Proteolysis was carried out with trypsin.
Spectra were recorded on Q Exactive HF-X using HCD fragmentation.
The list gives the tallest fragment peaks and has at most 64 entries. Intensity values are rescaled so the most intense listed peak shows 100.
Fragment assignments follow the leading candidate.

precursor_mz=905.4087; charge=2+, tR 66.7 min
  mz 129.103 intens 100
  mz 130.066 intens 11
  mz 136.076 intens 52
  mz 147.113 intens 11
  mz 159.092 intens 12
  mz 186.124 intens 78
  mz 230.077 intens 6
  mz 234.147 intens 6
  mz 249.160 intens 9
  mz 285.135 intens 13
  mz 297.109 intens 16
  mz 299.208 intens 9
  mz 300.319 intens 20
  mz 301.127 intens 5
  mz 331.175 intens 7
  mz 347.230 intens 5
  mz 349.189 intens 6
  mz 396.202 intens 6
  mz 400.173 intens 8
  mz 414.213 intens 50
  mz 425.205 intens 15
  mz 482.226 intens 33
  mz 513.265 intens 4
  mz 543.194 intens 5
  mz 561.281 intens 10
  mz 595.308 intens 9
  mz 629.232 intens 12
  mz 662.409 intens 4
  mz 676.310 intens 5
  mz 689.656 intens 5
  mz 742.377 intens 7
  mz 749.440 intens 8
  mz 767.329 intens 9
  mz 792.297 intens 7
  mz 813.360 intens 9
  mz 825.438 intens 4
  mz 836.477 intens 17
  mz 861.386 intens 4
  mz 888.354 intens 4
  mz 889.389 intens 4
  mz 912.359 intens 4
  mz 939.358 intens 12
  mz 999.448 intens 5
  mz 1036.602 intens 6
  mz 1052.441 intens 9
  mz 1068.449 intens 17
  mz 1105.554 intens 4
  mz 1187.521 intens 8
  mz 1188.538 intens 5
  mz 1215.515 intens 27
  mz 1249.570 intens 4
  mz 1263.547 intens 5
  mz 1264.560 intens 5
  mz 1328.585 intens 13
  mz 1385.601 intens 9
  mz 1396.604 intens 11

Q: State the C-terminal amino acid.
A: The residue is aspartate (D).

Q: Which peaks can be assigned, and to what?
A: 297.109 y2, 425.205 y3, 482.226 y4, 595.308 y5, 742.377 y6, 1396.604 y11, 767.329 y12^2, 414.213 b3, 561.281 b4, 676.310 b5, 1068.449 b8, 1215.515 b9, 1328.585 b10, 1385.601 b11, 396.202 b3-18, 888.354 b7-17, 249.160 a2, 1187.521 a9, 186.124 int. GK, 230.077 int. DN, 285.135 int. HF, 299.208 int. IGK, 349.189 int. GKY, 136.076 immonium Y

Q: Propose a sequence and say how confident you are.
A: IYHFDNDYFIGKYD - 99%

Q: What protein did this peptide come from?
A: Eukaryotic translation initiation factor 3 subunit I (PF3D7_0716800, Q8IBT2), residues 314 to 327.

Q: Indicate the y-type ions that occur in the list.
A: y2, y3, y4, y5, y6, y11 and y12.